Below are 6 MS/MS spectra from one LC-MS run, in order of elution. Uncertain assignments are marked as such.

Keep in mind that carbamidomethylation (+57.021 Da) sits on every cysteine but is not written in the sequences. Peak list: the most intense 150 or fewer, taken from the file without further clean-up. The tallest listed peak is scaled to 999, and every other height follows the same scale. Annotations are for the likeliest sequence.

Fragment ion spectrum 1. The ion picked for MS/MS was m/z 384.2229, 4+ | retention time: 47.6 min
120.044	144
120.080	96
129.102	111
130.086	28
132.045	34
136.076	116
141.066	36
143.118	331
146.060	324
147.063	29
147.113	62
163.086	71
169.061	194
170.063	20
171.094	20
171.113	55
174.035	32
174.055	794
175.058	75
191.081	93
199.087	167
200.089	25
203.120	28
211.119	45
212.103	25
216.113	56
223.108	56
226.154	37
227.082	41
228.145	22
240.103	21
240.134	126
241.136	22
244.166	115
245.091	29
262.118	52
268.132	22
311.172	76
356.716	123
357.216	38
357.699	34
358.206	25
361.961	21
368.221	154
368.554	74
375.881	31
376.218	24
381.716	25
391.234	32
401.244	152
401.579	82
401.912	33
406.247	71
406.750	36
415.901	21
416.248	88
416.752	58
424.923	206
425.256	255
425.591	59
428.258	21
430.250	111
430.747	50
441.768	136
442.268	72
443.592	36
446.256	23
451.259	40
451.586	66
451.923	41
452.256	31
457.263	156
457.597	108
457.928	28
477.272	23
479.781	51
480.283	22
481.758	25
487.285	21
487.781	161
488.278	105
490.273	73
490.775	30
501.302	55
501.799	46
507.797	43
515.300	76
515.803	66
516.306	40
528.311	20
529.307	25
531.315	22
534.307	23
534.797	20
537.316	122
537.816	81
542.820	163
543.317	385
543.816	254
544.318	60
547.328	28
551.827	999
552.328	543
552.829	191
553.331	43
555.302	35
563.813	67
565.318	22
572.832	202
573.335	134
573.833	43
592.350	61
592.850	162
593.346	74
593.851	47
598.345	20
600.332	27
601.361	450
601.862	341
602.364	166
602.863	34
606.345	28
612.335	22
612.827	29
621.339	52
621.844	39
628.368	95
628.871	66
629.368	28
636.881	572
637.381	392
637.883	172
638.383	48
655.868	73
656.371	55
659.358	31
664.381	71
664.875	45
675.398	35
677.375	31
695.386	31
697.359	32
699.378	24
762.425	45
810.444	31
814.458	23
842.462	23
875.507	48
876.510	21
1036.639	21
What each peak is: 147.11 [y1] | 244.17 [y2] | 391.23 [y3] | 675.40 [y5] | 762.43 [y6] | 381.72 [y6²⁺] | 875.51 [y7] | 551.83 [y9²⁺] | 368.22 [y9³⁺] | 601.36 [y10²⁺] | 401.24 [y10³⁺] | 636.88 [y11²⁺] | 424.92 [y11³⁺] | 262.12 [b2] | 659.36 [b6] | 129.10 [y1-H2O] | 130.09 [y1-NH3] | 226.15 [y2-H2O] | 507.80 [y8-NH3²⁺] | 542.82 [y9-H2O²⁺] | 543.32 [y9-NH3²⁺] | 592.85 [y10-NH3²⁺] | 628.37 [y11-NH3²⁺] | 563.81 [b10-NH3²⁺] | 143.12 [int AV-CO] | 171.11 [int AV] | 228.15 [int AR] | 120.08 [Imm-F] | 368.55 [y9³⁺ M+1] | 401.58 [y10³⁺ M+1] | 401.91 [y10³⁺ M+2] | 425.26 [y11³⁺ M+1] | 425.59 [y11³⁺ M+2] | 543.82 [y9-NH3²⁺ M+1] | 544.32 [y9-NH3²⁺ M+2] | 552.33 [y9²⁺ M+1] | 552.83 [y9²⁺ M+2] | 553.33 [y9²⁺ M+3] | 601.86 [y10²⁺ M+1] | 602.36 [y10²⁺ M+2] | 602.86 [y10²⁺ M+3] | 628.87 [y11-NH3²⁺ M+1] | 629.37 [y11-NH3²⁺ M+2] | 637.38 [y11²⁺ M+1] | 637.88 [y11²⁺ M+2] | 638.38 [y11²⁺ M+3] | 876.51 [y7 M+1]
Best candidate: AW(+3.99)AVARLSQRFPK - 85%; else something unlisted - 15%

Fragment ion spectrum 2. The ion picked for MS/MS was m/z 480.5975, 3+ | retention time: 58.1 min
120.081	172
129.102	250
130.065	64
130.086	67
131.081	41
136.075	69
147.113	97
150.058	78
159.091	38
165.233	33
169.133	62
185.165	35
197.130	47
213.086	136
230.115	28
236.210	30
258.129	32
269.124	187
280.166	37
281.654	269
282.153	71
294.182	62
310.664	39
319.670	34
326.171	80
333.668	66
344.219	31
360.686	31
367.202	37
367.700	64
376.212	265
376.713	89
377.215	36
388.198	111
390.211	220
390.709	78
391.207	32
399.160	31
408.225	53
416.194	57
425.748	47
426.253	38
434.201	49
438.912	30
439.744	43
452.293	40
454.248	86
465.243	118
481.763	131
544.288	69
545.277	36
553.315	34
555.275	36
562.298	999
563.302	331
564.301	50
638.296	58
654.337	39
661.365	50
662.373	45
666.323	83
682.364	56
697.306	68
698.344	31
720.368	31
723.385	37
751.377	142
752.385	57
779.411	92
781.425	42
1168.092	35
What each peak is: 147.11 [y1] | 294.18 [y2] | 408.23 [y3] | 465.24 [y4] | 562.30 [y5] | 281.65 [y5²⁺] | 661.37 [y6] | 666.32 [b6] | 333.67 [b6²⁺] | 779.41 [b7] | 390.21 [b7²⁺] | 439.74 [b8²⁺] | 129.10 [y1-H2O] | 130.09 [y1-NH3] | 545.28 [y5-NH3] | 258.13 [b2-H2O] | 454.25 [b4-H2O] | 169.13 [int PV-CO] | 197.13 [int PV] | 269.12 [int PGN] | 416.19 [int PGNF] | 120.08 [Imm-F] | 282.15 [y5²⁺ M+1] | 390.71 [b7²⁺ M+1] | 391.21 [b7²⁺ M+2] | 563.30 [y5 M+1] | 564.30 [y5 M+2]
Best candidate: M(+15.99)KPVPD(-18.01)LVPGNFK - 70%; else something unlisted - 30%

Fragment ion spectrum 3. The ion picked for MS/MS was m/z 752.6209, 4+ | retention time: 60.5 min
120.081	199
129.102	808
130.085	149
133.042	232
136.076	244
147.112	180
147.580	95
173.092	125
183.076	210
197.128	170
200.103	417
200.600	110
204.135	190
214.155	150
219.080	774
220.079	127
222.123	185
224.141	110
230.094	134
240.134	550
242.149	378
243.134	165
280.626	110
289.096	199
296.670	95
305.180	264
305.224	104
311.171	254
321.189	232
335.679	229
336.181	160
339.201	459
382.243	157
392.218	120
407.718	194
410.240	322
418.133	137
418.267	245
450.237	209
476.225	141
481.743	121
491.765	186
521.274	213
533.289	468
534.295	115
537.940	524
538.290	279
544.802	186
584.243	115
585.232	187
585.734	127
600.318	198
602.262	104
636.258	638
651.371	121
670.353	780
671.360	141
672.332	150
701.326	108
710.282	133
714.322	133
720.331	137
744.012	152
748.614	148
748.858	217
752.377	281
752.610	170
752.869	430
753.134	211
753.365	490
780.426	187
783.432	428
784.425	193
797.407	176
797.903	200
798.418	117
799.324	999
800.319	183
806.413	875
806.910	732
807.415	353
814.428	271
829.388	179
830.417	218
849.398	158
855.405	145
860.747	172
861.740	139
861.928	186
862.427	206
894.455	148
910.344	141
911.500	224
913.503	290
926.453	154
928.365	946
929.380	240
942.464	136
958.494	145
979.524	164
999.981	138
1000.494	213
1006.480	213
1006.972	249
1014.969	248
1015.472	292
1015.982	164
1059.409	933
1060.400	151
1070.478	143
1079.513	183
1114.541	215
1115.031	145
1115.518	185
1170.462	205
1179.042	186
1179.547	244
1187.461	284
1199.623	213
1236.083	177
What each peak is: 147.11 [y1] | 204.14 [y2] | 305.18 [y3] | 418.27 [y4] | 533.29 [y5] | 670.35 [y6] | 335.68 [y6²⁺] | 783.43 [y7] | 392.22 [y7²⁺] | 911.50 [y8] | 806.41 [y14²⁺] | 537.94 [y14³⁺] | 1014.97 [y17²⁺] | 1114.54 [y19²⁺] | 1179.04 [y20²⁺] | 240.13 [b2] | 339.20 [b3] | 410.24 [b4] | 538.29 [b5] | 651.37 [b6] | 780.43 [b7] | 979.52 [b9] | 129.10 [y1-H2O] | 130.09 [y1-NH3] | 894.46 [y8-NH3] | 797.41 [y14-H2O²⁺] | 797.90 [y14-NH3²⁺] | 861.93 [y15-H2O²⁺] | 926.45 [y16-NH3²⁺] | 1006.48 [y17-NH3²⁺] | 1070.48 [y18-NH3²⁺] | 222.12 [b2-H2O] | 321.19 [b3-H2O] | 521.27 [b5-NH3] | 481.74 [b9-NH3²⁺] | 382.24 [a4] | 602.26 [int PCKDT] | 701.33 [int PCKDTV] | 133.04 [Imm-C(cam)] | 336.18 [y6²⁺ M+1] | 534.30 [y5 M+1] | 671.36 [y6 M+1] | 806.91 [y14²⁺ M+1] | 807.42 [y14²⁺ M+2] | 862.43 [y15-H2O²⁺ M+1] | 1015.47 [y17²⁺ M+1] | 1015.98 [y17²⁺ M+2] | 1179.55 [y20²⁺ M+1]
Best candidate: (-18.01)-EKVAQLEAQCQEPCKDTVQIHDITGK - 70%; else something unlisted - 30%

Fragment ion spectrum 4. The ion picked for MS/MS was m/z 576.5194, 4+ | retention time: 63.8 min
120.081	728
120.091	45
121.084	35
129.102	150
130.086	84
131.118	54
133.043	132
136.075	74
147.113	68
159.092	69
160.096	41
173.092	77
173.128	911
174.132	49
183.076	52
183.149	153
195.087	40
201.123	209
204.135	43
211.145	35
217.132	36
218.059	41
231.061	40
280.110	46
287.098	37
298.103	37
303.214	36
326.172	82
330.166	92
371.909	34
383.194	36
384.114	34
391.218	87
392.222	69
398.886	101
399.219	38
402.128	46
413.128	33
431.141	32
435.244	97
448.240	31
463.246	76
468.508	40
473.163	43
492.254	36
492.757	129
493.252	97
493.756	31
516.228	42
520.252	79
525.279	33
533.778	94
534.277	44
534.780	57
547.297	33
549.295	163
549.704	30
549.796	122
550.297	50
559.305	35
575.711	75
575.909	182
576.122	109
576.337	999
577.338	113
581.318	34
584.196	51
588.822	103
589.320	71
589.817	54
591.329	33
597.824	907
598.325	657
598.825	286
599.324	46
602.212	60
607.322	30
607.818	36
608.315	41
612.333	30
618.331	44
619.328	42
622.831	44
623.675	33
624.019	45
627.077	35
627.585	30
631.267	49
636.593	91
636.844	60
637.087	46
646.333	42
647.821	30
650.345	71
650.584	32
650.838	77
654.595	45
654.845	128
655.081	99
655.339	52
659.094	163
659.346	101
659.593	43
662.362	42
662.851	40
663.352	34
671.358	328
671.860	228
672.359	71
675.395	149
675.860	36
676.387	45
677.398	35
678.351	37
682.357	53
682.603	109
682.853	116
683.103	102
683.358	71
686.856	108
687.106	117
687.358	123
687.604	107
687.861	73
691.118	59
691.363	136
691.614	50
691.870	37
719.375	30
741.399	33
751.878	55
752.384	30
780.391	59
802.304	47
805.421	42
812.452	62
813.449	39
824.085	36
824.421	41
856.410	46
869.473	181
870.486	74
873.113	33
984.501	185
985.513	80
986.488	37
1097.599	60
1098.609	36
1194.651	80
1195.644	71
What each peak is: 147.11 [y1] | 303.21 [y2] | 463.25 [y3] | 675.40 [y5] | 812.45 [y6] | 869.47 [y7] | 435.24 [y7²⁺] | 984.50 [y8] | 492.76 [y8²⁺] | 1097.60 [y9] | 549.30 [y9²⁺] | 1194.65 [y10] | 597.82 [y10²⁺] | 398.89 [y10³⁺] | 671.36 [y11²⁺] | 520.25 [y13³⁺] | 201.12 [b2] | 330.17 [b3] | 516.23 [b5] | 631.27 [b6] | 129.10 [y1-H2O] | 130.09 [y1-NH3] | 559.31 [y4-NH3] | 588.82 [y10-H2O²⁺] | 662.36 [y11-H2O²⁺] | 662.85 [y11-NH3²⁺] | 383.19 [b4-H2O] | 173.13 [a2] | 183.15 [int PL-CO] | 195.09 [int GH] | 211.15 [int PL] | 218.06 [int GC] | 231.06 [int DD] | 287.10 [int DNG] | 326.17 [int PLD] | 402.13 [int DDNG] | 431.14 [int EADD] | 120.08 [Imm-F] | 133.04 [Imm-C(cam)] | 121.08 [Imm-F M+1] | 174.13 [a2 M+1] | 399.22 [y10³⁺ M+1] | 549.80 [y9²⁺ M+1] | 550.30 [y9²⁺ M+2] | 589.32 [y10-H2O²⁺ M+1] | 589.82 [y10-H2O²⁺ M+2] | 598.33 [y10²⁺ M+1] | 598.83 [y10²⁺ M+2] | 599.32 [y10²⁺ M+3] | 663.35 [y11-NH3²⁺ M+1] | 671.86 [y11²⁺ M+1] | 672.36 [y11²⁺ M+2] | 813.45 [y6 M+1] | 985.51 [y8 M+1] | 1098.61 [y9 M+1] | 1195.64 [y10 M+1]
Best candidate: SIEADDNGCFPLDGHVLCRK - 99%

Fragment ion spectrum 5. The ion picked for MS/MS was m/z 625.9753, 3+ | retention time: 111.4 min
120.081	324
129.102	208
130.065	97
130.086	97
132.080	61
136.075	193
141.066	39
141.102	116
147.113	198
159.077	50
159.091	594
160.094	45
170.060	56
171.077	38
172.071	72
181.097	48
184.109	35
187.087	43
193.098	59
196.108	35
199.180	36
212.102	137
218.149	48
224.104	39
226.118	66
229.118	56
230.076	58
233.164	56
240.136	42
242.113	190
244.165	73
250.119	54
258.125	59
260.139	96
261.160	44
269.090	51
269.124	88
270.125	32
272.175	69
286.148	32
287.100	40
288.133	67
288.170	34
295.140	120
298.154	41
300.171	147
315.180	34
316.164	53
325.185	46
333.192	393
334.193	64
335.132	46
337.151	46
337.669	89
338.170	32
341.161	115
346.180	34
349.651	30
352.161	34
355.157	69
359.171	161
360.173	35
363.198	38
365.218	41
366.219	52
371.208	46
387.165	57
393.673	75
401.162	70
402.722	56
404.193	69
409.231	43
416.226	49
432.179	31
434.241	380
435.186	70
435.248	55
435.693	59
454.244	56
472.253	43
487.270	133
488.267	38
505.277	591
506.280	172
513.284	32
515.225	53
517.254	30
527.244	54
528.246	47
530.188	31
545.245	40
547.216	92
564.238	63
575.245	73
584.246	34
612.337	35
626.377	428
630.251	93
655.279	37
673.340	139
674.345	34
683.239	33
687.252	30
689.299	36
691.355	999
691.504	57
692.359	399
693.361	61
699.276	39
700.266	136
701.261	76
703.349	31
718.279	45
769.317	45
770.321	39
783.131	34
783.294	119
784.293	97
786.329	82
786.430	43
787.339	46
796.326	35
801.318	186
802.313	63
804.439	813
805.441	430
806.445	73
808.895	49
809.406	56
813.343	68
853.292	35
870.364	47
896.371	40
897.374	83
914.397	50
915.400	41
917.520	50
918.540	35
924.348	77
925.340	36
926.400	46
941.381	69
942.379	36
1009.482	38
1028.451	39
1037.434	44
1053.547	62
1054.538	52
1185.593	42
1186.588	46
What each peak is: 147.11 [y1] | 333.19 [y2] | 434.24 [y3] | 505.28 [y4] | 691.36 [y5] | 346.18 [y5²⁺] | 804.44 [y6] | 402.72 [y6²⁺] | 917.52 [y7] | 159.08 [b2] | 242.11 [b3] | 129.10 [y1-H2O] | 130.09 [y1-NH3] | 315.18 [y2-H2O] | 316.16 [y2-NH3] | 416.23 [y3-H2O] | 487.27 [y4-H2O] | 673.34 [y5-H2O] | 337.67 [y5-NH3²⁺] | 786.43 [y6-H2O] | 1185.59 [y10-H2O] | 1186.59 [y10-NH3] | 703.35 [y12-H2O²⁺] | 808.90 [y14-H2O²⁺] | 141.07 [b2-H2O] | 224.10 [b3-H2O] | 655.28 [b7-H2O] | 941.38 [b10-H2O] | 171.08 [int ST(-18.01)] | 172.07 [int NG] | 181.10 [int T(-18.01)P] | 184.11 [int PN-CO] | 212.10 [int PN] | 230.08 [int DN] | 258.13 [int WA] | 260.14 [int TW-CO] | 269.12 [int PNG] | 270.13 [int TW-H2O] | 272.18 [int IW-CO] | 287.10 [int DNG] | 288.13 [int TW] | 295.14 [int T(-18.01)PN] | 300.17 [int IW] | 335.13 [int NGY] | 341.16 [int WAT-H2O] | 352.16 [int T(-18.01)PNG] | 359.17 [int WAT] | 371.21 [int IWA] | 472.25 [int IWAT] | 547.22 [int PNGYD] | 136.08 [Imm-Y] | 159.09 [Imm-W] | 160.09 [Imm-W M+1] | 334.19 [y2 M+1] | 338.17 [y5-NH3²⁺ M+1] | 360.17 [int WAT M+1] | 435.25 [y3 M+1] | 506.28 [y4 M+1] | 674.35 [y5-H2O M+1] | 692.36 [y5 M+1] | 693.36 [y5 M+2] | 805.44 [y6 M+1] | 806.45 [y6 M+2] | 942.38 [b10-H2O M+1]
Best candidate: AST(-18.01)PNGYDNGIIWATWK - 50%; else ASTPNGYD(-18.01)NGIIWATWK - 20%; else AS(-18.01)TPNGYDNGIIWATWK - 10%; else something unlisted - 20%
The peaks do not settle the modification site.

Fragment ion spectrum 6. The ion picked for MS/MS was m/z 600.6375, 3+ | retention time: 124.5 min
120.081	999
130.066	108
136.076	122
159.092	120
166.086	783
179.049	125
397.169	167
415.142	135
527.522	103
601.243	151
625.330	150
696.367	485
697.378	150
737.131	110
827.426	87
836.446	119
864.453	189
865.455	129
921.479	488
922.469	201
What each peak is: 166.09 [y1] | 625.33 [b5] | 696.37 [b6] | 864.45 [b8] | 921.48 [b9] | 397.17 [int PPSD] | 120.08 [Imm-F] | 865.46 [b8 M+1]
Best candidate: ERIPEAPAGPPSDFGLF - 90%

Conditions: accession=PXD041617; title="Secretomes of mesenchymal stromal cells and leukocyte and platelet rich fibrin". The sample originates from Homo sapiens. Sample conditions: material: L-PRF conditioned medium; extract: conditioned medium, 3 kDa ultrafiltration. The proteins were cleaved with trypsin. MS2 spectra: HCD, acquired on LTQ Orbitrap Elite.